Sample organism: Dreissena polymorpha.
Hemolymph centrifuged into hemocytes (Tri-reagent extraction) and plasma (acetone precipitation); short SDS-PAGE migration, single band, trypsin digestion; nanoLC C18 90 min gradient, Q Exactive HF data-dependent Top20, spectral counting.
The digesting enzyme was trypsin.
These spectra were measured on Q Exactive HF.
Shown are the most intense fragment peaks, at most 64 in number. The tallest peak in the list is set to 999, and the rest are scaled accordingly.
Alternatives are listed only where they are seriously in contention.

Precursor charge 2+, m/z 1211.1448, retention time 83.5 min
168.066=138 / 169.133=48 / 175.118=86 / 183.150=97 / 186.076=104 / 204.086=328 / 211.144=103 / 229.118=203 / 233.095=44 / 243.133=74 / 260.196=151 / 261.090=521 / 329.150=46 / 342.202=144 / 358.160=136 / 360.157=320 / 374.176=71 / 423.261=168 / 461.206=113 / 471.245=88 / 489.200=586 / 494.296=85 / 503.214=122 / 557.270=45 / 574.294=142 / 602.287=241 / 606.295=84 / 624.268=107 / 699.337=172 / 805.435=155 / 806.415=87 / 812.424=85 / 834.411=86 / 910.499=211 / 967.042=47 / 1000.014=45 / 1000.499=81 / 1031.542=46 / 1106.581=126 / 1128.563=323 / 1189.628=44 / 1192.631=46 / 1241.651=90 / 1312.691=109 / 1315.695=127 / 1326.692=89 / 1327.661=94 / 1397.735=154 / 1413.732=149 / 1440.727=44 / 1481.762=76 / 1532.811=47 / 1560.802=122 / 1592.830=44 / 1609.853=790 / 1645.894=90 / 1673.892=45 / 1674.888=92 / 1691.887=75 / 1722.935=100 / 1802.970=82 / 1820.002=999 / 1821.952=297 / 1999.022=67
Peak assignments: none
Peptide: unidentified